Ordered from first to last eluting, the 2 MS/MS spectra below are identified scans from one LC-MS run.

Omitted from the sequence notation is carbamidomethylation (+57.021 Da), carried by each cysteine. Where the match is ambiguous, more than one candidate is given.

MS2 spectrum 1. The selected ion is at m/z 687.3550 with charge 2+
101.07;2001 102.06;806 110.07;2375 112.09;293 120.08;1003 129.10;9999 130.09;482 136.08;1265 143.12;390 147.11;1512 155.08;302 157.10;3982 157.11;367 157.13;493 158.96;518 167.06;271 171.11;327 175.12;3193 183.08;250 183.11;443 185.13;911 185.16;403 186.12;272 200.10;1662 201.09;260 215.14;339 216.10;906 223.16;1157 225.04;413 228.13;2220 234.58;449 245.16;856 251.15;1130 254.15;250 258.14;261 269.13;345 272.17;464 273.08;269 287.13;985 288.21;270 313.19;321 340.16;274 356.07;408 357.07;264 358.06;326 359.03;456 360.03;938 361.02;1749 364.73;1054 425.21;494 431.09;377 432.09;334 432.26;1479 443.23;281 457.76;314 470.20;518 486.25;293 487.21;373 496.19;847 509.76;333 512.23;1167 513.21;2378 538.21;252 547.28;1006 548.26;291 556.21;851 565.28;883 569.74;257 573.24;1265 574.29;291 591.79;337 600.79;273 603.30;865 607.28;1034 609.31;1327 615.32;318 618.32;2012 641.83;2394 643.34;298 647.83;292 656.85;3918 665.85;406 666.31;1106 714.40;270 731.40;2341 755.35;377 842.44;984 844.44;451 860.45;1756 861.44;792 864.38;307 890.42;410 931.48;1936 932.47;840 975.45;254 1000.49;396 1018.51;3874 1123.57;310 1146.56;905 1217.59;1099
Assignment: [+43.0058]-IAQSAELADREK
Estimated probability: 0.99
Matched intensity: 51%; Observed mass: 1372.695 Da
Peaks accounted for:
101.07 → imm(Q)
102.06 → imm(E)
112.09 → imm(R-NH3)
129.10 → a1
130.09 → y1-NH3
147.11 → y1
157.10 → b1
157.13 → internal LA-CO
183.08 → internal AE-H2O
185.13 → internal LA
200.10 → internal AQ
201.09 → internal AE
216.10 → internal QS
228.13 → b2
258.14 → y2-H2O
269.13 → internal AQS-H2O
287.13 → internal AQS
425.21 → b4-H2O
432.26 → y3
443.23 → b4
509.76 → y9^2
547.28 → y4
565.28 → y10-NH3^2
600.79 → y11-NH3^2
609.31 → y11^2
618.32 → y5
731.40 → y6
842.44 → y7-H2O
860.45 → y7
931.48 → y8
1000.49 → y9-H2O
1018.51 → y9
1146.56 → y10
1217.59 → y11

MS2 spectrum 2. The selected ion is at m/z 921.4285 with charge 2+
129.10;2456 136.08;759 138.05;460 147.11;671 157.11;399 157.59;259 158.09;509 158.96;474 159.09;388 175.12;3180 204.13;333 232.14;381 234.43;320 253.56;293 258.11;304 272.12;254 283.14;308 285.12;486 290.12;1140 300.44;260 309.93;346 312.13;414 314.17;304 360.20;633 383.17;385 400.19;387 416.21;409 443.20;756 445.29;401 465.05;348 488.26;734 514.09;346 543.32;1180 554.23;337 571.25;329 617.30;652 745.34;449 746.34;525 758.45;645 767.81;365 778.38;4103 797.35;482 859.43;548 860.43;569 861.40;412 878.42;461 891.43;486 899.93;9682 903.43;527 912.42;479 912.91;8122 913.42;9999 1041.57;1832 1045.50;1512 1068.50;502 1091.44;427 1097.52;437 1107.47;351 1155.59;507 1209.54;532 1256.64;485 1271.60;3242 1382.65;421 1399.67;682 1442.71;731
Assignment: [+43.0058]-AGDRQPEWLEEQQGR
Estimated probability: 0.99
Matched intensity: 55%; Observed mass: 1840.842 Da
Peaks accounted for:
157.11 → y1-H2O
158.09 → y1-NH3
159.09 → imm(W)
175.12 → y1
232.14 → y2
360.20 → y3
400.19 → internal DRQ
443.20 → b4
488.26 → y4
554.23 → b5-NH3
571.25 → b5
617.30 → y5
746.34 → y6
778.38 → y12^2
797.35 → b7
859.43 → y7
860.43 → y7 13C
912.42 → parent-H2O^2
912.91 → parent-NH3^2
913.42 → parent-NH3^2 13C
1045.50 → y8
1271.60 → y10
1382.65 → y11-NH3
1399.67 → y11

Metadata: The sample analysed here came from Homo sapiens. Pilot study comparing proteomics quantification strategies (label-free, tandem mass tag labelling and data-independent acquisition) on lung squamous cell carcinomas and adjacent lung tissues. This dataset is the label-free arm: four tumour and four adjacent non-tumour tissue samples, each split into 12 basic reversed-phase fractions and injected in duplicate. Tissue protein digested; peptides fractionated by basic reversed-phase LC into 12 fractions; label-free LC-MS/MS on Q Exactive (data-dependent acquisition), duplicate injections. Recorded for this sample: material: lung tissue; clinical group: lung squamous cell carcinoma tumor; method: label-free LC-MS/MS, Q Exactive, basic reversed-phase fractionation; fraction: bRPLC fraction 12. Proteins were proteolysed with trypsin. Precursors were fragmented using HCD.